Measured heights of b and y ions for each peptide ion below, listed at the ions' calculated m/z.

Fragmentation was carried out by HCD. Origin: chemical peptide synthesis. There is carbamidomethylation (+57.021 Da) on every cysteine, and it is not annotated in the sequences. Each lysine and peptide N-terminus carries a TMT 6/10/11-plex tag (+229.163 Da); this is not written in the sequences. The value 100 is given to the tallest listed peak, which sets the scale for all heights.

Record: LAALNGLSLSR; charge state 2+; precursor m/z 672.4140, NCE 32
175.119  42 = y1, 262.151  5 = y2, 343.254  97 = b1,
375.235  6 = y3, 414.291  40 = b2, 462.267  6 = y4,
485.328  35 = b3, 575.351  3 = y5, 598.413  26 = b4,
632.373  11 = y6, 712.456  19 = b5, 746.416  24 = y7,
769.477  26 = b6, 859.500  26 = y8, 882.561  27 = b7,
930.537  47 = y9, 969.593  24 = b8, 1001.574  100 = y10,
1082.677  8 = b9, 1169.709  20 = b10

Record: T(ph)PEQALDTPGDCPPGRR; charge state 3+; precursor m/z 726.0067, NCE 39
175.119  34 = y1, 243.151  6 = y4++, 291.677  20 = y5++,
331.220  15 = y2, 371.693  100 = y6++, 411.184  30 = b1,
429.206  2 = y7++, 485.294  10 = y4, 506.243  21 = y9++,
556.767  53 = y10++, 582.347  13 = y5, 614.280  3 = y11++,
637.280  7 = b3, 706.341  3 = y13++, 742.378  22 = y6,
765.338  9 = b4, 834.892  3 = y15++, 836.375  8 = b5,
883.418  15 = y16++, 949.459  3 = b6, 1011.479  10 = y9,
1112.527  7 = y10

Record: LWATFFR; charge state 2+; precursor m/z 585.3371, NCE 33
175.119  100 = y1, 322.187  6 = y2, 343.254  77 = b1,
469.256  4 = y3, 529.334  23 = b2, 570.303  11 = y4,
600.371  29 = b3, 641.341  23 = y5, 701.418  45 = b4,
827.420  57 = y6, 848.487  42 = b5, 995.555  18 = b6

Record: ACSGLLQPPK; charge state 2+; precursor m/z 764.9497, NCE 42
301.207  35 = b1, 376.276  100 = y1, 461.238  23 = b2,
473.328  68 = y2, 548.270  15 = b3, 570.381  73 = y3,
605.291  60 = b4, 698.440  1 = y4, 718.376  64 = b5,
831.460  28 = b6, 959.518  16 = b7